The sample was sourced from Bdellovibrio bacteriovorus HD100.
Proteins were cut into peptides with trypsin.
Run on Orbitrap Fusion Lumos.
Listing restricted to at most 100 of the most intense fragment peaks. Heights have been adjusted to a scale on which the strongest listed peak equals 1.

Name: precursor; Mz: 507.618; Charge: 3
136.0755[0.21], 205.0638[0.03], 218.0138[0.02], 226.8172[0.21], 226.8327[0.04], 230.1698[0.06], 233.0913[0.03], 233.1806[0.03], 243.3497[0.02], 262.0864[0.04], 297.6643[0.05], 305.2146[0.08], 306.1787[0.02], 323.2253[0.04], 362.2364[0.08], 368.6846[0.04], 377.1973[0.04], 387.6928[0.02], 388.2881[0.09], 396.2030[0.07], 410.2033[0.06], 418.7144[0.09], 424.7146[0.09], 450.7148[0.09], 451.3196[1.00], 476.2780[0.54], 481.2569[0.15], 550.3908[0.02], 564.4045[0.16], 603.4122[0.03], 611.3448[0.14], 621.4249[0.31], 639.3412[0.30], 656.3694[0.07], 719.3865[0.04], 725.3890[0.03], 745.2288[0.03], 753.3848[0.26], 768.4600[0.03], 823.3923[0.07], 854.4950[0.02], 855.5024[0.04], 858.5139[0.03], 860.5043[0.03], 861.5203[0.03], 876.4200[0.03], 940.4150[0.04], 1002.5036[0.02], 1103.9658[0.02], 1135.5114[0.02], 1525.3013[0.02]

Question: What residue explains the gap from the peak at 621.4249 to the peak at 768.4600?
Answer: Gap of 147.0351 observed, consistent with residue mass 147.0354 for methionine (M) with oxidation.

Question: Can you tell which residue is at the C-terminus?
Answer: K, that is, lysine.

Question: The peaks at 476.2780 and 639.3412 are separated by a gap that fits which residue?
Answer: The gap amounts to 163.0632; the matching residue is tyrosine (Y) at residue mass 163.0633.

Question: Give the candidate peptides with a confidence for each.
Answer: (tmtpro)-GNYNM(ox)GLK(tmtpro)
Chance of being right: 0.99
Not ruled out: none

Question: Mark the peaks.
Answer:
451.3196 → y1
564.4045 → y2
621.4249 → y3
768.4600 → y4
362.2364 → b1
476.2780 → b2
639.3412 → b3
753.3848 → b4
603.4122 → y3-18
940.4150 → b6-17
611.3448 → a3
725.3890 → a4
205.0638 → internal M(ox)G
262.0864 → internal NM(ox)
136.0755 → Imm-Y
305.2146 → cleaved tag

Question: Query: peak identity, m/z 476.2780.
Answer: Peak m/z 476.2780 -> b2: the first 2 residues (GN), charge 1+.

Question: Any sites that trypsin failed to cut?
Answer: None.